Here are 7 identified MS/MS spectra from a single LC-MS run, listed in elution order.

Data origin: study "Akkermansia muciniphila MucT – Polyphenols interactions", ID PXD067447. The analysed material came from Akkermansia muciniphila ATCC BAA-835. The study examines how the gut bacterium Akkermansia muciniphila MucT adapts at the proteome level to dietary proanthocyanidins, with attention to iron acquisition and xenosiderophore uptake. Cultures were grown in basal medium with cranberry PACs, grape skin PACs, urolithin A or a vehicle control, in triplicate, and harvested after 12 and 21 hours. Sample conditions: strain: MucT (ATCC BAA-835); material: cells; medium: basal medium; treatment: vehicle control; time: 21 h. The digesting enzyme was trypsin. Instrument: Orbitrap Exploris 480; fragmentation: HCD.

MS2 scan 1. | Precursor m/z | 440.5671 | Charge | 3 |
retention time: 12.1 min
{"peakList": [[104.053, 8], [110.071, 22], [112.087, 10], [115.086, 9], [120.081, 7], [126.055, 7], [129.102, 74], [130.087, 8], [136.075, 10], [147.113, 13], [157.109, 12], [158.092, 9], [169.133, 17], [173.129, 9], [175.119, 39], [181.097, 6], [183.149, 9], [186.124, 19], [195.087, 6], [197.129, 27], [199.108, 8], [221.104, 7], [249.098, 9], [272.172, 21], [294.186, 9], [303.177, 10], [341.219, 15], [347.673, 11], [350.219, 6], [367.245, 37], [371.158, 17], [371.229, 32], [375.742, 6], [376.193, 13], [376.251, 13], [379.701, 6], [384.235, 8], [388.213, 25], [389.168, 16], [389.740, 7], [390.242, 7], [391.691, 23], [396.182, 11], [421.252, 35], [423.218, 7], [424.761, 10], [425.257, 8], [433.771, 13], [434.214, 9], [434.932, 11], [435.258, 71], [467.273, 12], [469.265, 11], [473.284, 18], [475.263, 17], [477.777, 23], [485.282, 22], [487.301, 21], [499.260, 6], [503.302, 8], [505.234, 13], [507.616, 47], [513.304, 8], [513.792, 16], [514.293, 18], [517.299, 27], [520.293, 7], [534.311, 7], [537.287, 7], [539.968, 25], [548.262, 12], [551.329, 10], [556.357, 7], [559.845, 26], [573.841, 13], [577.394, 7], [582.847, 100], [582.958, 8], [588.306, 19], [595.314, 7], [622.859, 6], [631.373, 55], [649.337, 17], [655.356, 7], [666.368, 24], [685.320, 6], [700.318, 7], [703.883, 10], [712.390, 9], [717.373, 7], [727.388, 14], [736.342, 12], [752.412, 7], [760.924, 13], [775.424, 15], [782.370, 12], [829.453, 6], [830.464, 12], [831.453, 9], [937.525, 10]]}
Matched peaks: y(1) +R (175.119), y(3) +AG (303.177), y(4) +M (434.214), y(5) +N (548.262), y(7) +ST (736.342), b(4) (384.235), b(5) +T (485.282), y(1)-H2O (157.109), y(1)-NH3 (158.092), b(5)-H2O (467.273), imm(M) (104.053), imm(R-NH3) (112.087)
Candidates, best first:
1. RGAVTVSTNMAGR (0.90)
Matched intensity: 10%
Bond coverage: 7 of 12
Species: Akkermansia muciniphila
Measured neutral mass: 1318.679 Da
Order not fixed by the main ion series: R1-V4, S7-T8, A11-G12

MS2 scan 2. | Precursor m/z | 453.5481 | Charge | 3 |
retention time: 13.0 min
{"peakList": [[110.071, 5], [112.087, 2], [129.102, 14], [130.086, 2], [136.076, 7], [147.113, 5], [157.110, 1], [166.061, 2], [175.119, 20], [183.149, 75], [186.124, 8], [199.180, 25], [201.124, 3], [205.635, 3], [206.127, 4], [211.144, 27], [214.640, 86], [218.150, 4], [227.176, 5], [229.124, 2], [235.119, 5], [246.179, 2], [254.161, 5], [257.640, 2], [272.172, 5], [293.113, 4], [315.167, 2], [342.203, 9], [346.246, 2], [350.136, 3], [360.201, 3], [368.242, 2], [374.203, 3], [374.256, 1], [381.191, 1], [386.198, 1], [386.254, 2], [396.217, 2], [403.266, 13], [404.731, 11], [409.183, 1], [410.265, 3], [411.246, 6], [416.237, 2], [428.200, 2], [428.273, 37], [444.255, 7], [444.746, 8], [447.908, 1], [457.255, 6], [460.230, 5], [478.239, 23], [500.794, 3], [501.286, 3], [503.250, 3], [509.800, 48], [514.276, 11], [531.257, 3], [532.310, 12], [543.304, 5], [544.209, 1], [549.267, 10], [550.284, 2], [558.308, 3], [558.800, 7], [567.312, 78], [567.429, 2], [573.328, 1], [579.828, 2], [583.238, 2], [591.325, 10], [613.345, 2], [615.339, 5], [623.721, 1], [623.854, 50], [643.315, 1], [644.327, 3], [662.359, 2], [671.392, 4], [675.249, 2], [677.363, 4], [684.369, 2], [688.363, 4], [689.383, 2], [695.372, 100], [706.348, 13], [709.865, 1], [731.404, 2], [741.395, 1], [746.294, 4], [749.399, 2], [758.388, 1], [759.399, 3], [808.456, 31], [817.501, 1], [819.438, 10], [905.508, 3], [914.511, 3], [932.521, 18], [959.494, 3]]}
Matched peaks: y(1) +R (175.119), y(3) +NA (360.201), y(4) +P (457.255), y(5) +G (514.276), y(5)++ (257.640), y(6) +V (613.345), y(7) +A (684.369), b(5) (544.209), b(6) +M (675.249), b(7) +A (746.294), y(1)-H2O (157.110), imm(H) (110.071), imm(R-NH3) (112.087), imm(Y) (136.076)
Candidates, best first:
1. YDGHAMAVGPNAR (0.90)
Matched intensity: 7%
Bond coverage: 7 of 12
Species: Akkermansia muciniphila
Measured neutral mass: 1357.622 Da
Order not fixed by the main ion series: Y1-A5, N11-A12
Probable second peptide in the scan: ILDLPHKDPRR, 3+, precursor 453.93. Ions: b(2) (227.176), b(3) (342.203), y(3) (428.273), y(4) (543.304), y(5) (671.392), y(6) (808.456), y(7) (905.508), b(8) (932.521)

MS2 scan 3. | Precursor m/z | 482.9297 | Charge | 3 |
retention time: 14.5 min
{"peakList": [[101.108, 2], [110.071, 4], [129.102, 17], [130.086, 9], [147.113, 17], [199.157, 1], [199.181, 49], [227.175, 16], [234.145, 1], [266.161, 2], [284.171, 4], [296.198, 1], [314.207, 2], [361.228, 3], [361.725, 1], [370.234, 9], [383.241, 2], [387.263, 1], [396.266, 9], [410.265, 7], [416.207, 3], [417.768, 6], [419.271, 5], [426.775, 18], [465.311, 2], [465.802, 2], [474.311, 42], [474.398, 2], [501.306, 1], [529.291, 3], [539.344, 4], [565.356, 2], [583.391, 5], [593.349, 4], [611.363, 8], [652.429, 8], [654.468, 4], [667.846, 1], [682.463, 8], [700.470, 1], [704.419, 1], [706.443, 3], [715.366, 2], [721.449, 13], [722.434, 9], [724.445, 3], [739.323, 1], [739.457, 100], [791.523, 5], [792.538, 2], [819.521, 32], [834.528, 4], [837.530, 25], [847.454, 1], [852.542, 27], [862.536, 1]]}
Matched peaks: y(1) +K (147.113), y(2) +S (234.145), y(7) (847.454), b(4) (416.207), b(5) +I (529.291), y(1)-H2O (129.102), y(1)-NH3 (130.086), imm(K) (101.108)
Candidates, best first:
1. RAMGIADQLKESK (0.90)
Matched intensity: 10%
Bond coverage: 5 of 12
Species: Akkermansia muciniphila
Measured neutral mass: 1445.767 Da
Order not fixed by the main ion series: R1-G4, D7-E11
Probable second peptide in the scan: LLSLRVHK, 2+, precursor 483.32. Ions: b(2) (227.175), y(2) (284.171), b(3) (314.207), y(3) (383.241), y(4) (539.344), b(5) (583.391), y(5) (652.429), b(6) (682.463), y(6) (739.457), b(7) (819.521), y(7) (852.542)

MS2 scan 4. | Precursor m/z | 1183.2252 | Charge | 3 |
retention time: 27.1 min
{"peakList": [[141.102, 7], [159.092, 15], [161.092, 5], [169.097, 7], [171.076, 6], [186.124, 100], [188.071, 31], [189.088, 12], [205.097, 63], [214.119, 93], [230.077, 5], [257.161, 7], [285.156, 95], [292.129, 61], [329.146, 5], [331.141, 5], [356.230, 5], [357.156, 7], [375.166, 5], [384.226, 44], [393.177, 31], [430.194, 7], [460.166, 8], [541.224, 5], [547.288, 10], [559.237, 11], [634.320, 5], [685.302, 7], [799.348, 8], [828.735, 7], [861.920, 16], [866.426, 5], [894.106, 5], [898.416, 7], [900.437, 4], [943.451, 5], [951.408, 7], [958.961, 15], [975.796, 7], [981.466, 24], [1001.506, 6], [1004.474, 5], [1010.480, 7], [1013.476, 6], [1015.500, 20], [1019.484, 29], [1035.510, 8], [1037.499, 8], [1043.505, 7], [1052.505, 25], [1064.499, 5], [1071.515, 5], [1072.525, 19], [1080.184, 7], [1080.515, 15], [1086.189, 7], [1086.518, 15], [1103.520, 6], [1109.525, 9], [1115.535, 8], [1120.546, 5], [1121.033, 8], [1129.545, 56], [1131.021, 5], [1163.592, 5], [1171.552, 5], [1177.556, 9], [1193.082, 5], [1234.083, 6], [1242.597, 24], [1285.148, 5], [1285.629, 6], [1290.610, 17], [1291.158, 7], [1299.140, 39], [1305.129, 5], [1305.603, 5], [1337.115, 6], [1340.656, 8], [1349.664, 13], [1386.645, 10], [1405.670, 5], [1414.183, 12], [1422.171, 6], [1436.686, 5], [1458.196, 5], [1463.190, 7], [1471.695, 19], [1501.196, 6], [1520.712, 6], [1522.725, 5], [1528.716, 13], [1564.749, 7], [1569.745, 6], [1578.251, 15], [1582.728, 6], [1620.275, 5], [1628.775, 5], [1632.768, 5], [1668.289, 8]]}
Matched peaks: y(1) +W (205.097), y(2) +S (292.129), y(3) +T (393.177), y(8) (951.408), y(9) +L (1064.499), y(28)++ (1501.196), y(29)++ +Y (1582.728), b(2) +NV (214.119), b(3) +A (285.156), b(4) +V (384.226), b(5) +Y (547.288), b(6) +S (634.320), b(10) (1035.510), b(17)++ (861.920), b(19)++ +GH (958.961), b(20)++ +I (1015.500), b(21)++ +N (1072.525), b(22)++ +N (1129.545), b(24)++ +PE (1242.597), b(25)++ +L (1299.140), b(26)++ +T (1349.664), b(27)++ +E (1414.183), b(28)++ +D (1471.695), b(29)++ +N (1528.716), b(30)++ +V (1578.251), b(31)++ +T (1628.775), y(3)-H2O (375.166), y(24)-H2O++ (1305.603), b(22)-H2O++ (1120.546), b(22)-NH3++ (1121.033), b(24)-NH3++ (1234.083), b(26)-H2O++ (1340.656), b(27)-NH3++ (1405.670), b(28)-NH3++ (1463.190), b(30)-NH3++ (1569.745), b(31)-NH3++ (1620.275), a(2) (186.124), a(3) (257.161), a(4) (356.230), precursor-NH3+++ (1177.556), internal ST-CO (161.092), internal ST-H2O (171.076), internal ST (189.088), internal DN (230.077), internal DNV (329.146), internal DNVT (430.194), internal TEDN (460.166), internal PELTED (685.302), imm(W) (159.092)
Candidates, best first:
1. NVAVYSTGKDKQGSTADGHINNPELTEDNVTSW (0.99)
Matched intensity: 69%
Bond coverage: 20 of 32
Species: Akkermansia muciniphila
Measured neutral mass: 3546.654 Da
Order not fixed by the main ion series: N1-V2, T7-D10, K11-D17, G18-H19, P23-E24

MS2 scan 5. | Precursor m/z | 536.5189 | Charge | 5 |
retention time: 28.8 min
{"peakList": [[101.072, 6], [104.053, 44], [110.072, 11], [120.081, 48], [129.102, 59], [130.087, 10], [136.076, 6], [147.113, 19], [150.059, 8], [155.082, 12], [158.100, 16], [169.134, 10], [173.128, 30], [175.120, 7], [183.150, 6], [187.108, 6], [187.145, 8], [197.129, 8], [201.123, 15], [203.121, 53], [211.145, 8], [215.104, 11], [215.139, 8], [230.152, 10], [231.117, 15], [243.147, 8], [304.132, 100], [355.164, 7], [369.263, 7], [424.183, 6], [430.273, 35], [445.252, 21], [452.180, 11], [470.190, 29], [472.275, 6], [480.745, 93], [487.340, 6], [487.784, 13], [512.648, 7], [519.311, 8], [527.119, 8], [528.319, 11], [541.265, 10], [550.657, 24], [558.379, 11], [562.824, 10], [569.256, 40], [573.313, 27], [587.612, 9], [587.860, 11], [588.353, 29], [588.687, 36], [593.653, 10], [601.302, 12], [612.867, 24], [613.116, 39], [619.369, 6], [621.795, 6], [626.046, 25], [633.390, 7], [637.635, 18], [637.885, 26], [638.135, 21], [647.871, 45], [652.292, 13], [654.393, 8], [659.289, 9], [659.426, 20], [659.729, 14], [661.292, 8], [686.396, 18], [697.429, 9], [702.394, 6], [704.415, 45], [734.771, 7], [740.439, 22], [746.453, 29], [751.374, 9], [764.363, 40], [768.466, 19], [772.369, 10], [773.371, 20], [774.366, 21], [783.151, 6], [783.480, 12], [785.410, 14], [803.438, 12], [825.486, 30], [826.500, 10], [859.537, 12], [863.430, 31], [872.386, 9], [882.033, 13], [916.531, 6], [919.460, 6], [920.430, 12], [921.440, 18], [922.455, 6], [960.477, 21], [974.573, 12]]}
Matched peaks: y(1) +K (147.113), y(3)++ +FV (197.129), y(10)++ (562.824), y(11)++ +I (619.369), y(12)++ +G (647.871), y(13)++ +L (704.415), y(14)++ +K (768.466), y(14)+++ (512.648), y(15)++ +N (825.486), y(15)+++ (550.657), y(17)+++ +II (626.046), y(18)+++ +T (659.729), y(19)+++ +L (697.429), y(20)+++ +E (740.439), y(21)+++ +K (783.151), b(2) +MV (231.117), b(6) (702.394), b(7) +T (803.438), b(8) +I (916.531), b(16)++ (882.033), b(16)+++ (588.353), y(1)-H2O (129.102), y(1)-NH3 (130.087), b(7)-H2O (785.410), a(2) (203.121), imm(Q) (101.072), imm(M) (104.053), imm(H) (110.072), imm(F) (120.081), b(16)+++ isotope (588.687), y(21)+++ isotope (783.480)
Candidates, best first:
1. MVTKELTIINKLGIHARPAAQFVK (0.99)
Matched intensity: 36%
Bond coverage: 16 of 23
Species: Akkermansia muciniphila
Measured neutral mass: 2677.558 Da
Order not fixed by the main ion series: M1-V2, H15-A16, R17-Q21, F22-V23
Probable second peptide in the scan: KASCDPGLFLQAAQR, 3+, precursor 535.61. Ions: y(1) (175.120), y(4) (445.252), y(5) (573.313), b(7) (659.289), y(6) (686.396), b(8) (772.369)

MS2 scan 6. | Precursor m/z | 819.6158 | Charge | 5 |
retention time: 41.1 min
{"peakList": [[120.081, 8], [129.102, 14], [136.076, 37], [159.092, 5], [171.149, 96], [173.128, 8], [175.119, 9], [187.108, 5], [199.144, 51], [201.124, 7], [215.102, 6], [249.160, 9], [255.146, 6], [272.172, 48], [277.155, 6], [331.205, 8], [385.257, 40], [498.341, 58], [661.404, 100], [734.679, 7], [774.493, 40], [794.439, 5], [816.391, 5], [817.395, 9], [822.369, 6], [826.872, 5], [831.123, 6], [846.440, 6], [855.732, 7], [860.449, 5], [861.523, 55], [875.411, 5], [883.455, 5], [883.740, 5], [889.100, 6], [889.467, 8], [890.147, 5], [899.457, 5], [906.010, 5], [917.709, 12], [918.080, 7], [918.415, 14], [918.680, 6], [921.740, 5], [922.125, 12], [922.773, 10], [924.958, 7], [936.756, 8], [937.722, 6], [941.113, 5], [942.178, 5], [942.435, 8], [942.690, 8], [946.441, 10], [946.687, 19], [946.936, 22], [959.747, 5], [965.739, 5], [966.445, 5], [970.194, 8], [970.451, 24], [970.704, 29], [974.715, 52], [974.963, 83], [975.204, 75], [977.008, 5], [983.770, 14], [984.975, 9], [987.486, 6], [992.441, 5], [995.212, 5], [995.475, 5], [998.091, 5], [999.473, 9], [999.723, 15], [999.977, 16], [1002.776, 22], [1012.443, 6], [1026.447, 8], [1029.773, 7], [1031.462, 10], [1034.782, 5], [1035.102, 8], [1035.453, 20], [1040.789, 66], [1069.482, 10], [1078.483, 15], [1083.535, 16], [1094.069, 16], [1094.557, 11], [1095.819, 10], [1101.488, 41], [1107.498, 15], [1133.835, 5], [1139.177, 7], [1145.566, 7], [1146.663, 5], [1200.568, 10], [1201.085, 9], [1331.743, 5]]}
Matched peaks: y(1) +R (175.119), y(2) +P (272.172), y(3) +L (385.257), y(4) +L (498.341), y(5) +Y (661.404), y(5)++ (331.205), y(6) +L (774.493), y(7) +S (861.523), y(12) (1331.743), b(2) +VV (199.144), b(17)++ (924.958), b(20)++ +VSM (1083.535), b(22)++ +PH (1200.568), y(2)-NH3 (255.146), a(2) (171.149), imm(F) (120.081), imm(Y) (136.076)
Candidates, best first:
1. VVLDTDNARFGGFGRQDVSMPHFTDGEGNLSLYLLPR (0.90)
Matched intensity: 37%
Bond coverage: 12 of 36
Species: Akkermansia muciniphila
Measured neutral mass: 4093.043 Da
Order not fixed by the main ion series: L3-D17, V18-M20, P21-H22, F23-D25, G26-L30

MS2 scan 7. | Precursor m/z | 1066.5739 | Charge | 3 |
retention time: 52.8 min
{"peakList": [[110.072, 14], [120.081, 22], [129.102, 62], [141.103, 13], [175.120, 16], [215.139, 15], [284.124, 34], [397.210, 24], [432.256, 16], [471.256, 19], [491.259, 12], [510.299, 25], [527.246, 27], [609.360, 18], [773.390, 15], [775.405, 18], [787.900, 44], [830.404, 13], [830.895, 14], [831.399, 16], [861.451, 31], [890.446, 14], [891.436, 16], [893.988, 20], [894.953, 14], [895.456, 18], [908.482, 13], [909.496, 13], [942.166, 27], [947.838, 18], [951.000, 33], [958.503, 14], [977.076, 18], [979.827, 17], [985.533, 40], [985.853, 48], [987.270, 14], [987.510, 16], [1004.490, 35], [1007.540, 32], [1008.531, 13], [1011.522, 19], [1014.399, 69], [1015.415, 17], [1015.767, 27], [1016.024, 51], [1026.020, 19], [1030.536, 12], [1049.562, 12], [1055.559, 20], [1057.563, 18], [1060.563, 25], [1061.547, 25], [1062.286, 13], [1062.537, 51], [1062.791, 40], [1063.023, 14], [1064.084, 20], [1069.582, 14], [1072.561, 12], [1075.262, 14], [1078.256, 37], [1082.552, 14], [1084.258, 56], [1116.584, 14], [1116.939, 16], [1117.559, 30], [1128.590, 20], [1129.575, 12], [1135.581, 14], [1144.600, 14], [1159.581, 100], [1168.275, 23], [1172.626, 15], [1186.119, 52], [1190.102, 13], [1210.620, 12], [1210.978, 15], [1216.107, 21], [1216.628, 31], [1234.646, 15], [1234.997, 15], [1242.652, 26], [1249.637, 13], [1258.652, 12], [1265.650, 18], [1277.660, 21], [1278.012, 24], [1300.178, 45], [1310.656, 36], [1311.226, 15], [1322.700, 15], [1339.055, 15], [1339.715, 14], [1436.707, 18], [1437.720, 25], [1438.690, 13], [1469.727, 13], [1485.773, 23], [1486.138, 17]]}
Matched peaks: b(2) +LT (215.139), b(7) (861.451), b(14)++ (787.900), b(17)++ +LVN (951.000), b(18)++ +L (1007.540), b(19)++ +L (1064.084), b(21)++ +ED (1186.119), b(22)++ +I (1242.652), b(23)++ +D (1300.178), y(1)-H2O (129.102), b(10)-H2O (1129.575), imm(F) (120.081)
Candidates, best first:
1. LTFRLDDSAQRGVDLVNLLEDIDKNLPK (0.90)
Matched intensity: 17%
Bond coverage: 9 of 27
Species: Akkermansia muciniphila
Measured neutral mass: 3196.700 Da
Order not fixed by the main ion series: L1-T2, F3-D7, S8-D14, L15-N17, E20-D21, K24-K28